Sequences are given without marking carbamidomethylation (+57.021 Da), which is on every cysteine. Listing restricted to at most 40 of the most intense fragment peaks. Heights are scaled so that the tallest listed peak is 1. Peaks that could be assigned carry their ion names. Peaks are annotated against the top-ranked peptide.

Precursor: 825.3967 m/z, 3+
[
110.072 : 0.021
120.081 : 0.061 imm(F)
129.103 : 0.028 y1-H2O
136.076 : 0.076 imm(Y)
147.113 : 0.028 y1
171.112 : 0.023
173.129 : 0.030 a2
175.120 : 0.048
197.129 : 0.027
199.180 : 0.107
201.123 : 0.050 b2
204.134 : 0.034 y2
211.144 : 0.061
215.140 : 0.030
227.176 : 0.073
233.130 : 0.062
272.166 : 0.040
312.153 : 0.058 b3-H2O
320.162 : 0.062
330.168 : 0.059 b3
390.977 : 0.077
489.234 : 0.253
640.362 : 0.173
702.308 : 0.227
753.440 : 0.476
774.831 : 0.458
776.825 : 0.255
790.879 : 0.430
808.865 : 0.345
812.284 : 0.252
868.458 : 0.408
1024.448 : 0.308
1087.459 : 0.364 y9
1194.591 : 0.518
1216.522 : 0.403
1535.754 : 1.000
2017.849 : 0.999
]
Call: LSEIGGFIQEAIESYEM(+15.99)EIDGK, probability 0.90
PTMs: oxidation on M17; Elemental formula: C108H168N24O40S; Calculated mass: 2473.1570 Da; Explained intensity: 10%; From protein: Methionine aminopeptidase 2 (BN1205_106770, V4Z0S4); Protein positions: 292-313; Residues the ladder does not order: L1-S2, I4-E13, S14-D20

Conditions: Organisms in this study: Homo sapiens and Toxoplasma gondii RH. Experimental condition: strain: RH AP2XII-1 mAID / AP2XI-2 mAID; material: infected human foreskin fibroblast cells; genotype: AP2XII-1 and AP2XI-2 conditional double knockdown (auxin-inducible degron); treatment: indole-3-acetic acid (AP2 depletion); time: 48 h; medium: DMEM with 10% fetal bovine serum. The enzyme used for digestion was trypsin. Instrument | Q Exactive HF.